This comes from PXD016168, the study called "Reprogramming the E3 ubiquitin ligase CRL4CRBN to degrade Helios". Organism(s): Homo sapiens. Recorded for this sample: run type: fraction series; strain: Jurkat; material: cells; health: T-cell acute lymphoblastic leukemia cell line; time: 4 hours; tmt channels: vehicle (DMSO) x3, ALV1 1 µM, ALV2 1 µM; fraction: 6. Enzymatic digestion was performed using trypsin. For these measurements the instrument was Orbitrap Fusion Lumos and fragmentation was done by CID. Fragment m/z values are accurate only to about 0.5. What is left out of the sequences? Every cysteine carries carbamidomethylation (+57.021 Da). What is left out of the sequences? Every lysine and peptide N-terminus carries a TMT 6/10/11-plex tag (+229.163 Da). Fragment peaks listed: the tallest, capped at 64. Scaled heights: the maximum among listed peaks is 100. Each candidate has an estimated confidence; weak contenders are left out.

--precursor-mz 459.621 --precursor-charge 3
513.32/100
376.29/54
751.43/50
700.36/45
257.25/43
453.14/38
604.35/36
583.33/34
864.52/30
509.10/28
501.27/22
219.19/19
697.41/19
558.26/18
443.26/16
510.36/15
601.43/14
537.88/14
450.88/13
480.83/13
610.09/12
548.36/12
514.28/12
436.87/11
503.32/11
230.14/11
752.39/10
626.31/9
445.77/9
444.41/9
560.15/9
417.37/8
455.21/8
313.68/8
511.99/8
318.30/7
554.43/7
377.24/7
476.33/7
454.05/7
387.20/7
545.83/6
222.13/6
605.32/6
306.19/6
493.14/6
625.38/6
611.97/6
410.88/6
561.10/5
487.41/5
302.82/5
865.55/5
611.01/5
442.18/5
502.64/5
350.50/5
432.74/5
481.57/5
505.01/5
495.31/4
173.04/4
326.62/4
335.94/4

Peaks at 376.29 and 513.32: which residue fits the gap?
A gap of 137.03 fits histidine (H), residue mass 137.06.

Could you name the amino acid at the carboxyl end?
Lysine (K).

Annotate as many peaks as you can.
y(1) = 376.29; y(2) = 513.32; y(2) 2+ = 257.25; y(3) = 626.31; y(3) 2+ = 313.68; y(4) 2+ = 387.20; b(2) = 476.33; b(3) = 604.35; b(4) = 751.43; b(5) = 864.52; b(5) 2+ = 432.74; y(2)-H2O = 495.31; b(6) 2+ or y(6) 2+ = 501.27; y(2) isotope = 514.28; b(3) isotope = 605.32; b(4) isotope = 752.39; b(5) isotope = 865.55

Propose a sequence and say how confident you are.
1. FVQFIHK, 0.99

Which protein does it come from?
Integrator complex subunit 1 (INTS1, Q8N201), residues 1959 to 1965.

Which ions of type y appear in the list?
y1, y2, y3 and y4.

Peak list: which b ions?
b2, b3, b4 and b5.